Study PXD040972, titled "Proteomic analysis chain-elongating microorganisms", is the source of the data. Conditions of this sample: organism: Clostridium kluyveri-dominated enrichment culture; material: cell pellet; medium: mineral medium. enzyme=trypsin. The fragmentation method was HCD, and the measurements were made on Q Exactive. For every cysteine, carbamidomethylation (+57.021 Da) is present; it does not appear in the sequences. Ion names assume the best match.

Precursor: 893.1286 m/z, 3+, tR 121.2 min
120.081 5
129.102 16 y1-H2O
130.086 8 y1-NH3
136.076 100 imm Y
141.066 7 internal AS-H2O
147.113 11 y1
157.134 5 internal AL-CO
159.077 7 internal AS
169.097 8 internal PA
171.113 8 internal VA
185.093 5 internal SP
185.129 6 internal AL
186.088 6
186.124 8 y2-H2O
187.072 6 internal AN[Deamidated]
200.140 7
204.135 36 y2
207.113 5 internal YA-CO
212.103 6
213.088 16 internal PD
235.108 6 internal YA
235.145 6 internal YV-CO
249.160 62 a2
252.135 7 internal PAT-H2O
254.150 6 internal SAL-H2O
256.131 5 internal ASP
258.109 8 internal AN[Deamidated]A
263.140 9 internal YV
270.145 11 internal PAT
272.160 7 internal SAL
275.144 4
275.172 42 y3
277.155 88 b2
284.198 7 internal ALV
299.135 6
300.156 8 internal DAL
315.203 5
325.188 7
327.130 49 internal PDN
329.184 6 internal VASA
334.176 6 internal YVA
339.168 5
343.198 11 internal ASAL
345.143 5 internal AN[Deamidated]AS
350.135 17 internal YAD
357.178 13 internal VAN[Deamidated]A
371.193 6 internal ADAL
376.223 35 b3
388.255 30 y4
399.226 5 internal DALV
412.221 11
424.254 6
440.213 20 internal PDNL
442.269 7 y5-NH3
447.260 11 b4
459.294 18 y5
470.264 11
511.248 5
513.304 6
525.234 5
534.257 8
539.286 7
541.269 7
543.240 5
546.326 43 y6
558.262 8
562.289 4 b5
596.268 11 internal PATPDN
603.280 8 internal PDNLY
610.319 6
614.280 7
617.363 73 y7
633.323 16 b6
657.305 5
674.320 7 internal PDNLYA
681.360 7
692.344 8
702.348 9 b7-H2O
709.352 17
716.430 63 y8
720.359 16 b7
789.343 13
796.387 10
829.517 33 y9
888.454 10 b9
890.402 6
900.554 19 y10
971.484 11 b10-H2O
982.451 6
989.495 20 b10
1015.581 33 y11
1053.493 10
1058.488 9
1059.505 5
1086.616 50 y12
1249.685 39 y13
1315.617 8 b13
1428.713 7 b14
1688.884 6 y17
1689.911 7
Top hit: LYVAN[Deamidated]ASPATPDNLYADALVASALAGK (0.99)
Formula: C120H189N29O40 | Cleavages seen: 22 of 26 | Neutral mass: 2676.364 Da